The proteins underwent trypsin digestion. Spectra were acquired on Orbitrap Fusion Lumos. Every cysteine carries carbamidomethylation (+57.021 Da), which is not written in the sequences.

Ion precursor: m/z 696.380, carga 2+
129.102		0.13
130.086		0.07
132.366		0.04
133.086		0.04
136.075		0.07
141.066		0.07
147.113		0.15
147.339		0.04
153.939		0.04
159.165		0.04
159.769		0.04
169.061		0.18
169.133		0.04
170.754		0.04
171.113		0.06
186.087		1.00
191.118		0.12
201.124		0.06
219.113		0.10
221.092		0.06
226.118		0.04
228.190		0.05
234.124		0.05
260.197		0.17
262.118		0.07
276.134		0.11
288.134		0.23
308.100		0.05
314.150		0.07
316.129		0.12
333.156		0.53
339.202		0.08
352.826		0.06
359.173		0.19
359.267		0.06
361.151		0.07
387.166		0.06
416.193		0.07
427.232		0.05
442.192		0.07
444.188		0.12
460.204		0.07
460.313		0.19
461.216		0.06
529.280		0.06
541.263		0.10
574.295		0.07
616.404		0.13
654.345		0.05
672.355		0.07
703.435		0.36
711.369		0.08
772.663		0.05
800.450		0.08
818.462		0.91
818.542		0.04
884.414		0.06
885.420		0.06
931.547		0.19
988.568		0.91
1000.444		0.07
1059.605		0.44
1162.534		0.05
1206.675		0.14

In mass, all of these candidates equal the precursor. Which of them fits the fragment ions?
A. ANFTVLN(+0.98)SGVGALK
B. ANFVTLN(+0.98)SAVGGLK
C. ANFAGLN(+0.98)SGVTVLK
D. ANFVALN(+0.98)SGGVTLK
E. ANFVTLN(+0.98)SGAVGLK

C, sequence ANFAGLN(+0.98)SGVTVLK.

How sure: 99%
Matched peaks: y1-H2O 129.102, y1-NH3 130.086, y1 147.113, b2-NH3 169.061, int. GL 171.113, b2 186.087, int. FA-CO 191.118, int. VT 201.124, int. FA 219.113, int. NF-CO 234.124, y2 260.197, int. NF 262.118, int. FAG 276.134, b3-NH3 316.129, b3 333.156, y3 359.267, b4-NH3 387.166, b5-NH3 444.188, y4 460.313, b5 461.216, b6 574.295, y6 616.404, y7 703.435, y8-H2O 800.450, y8 818.462, y9 931.547, y10 988.568, y11 1059.605, y12 1206.675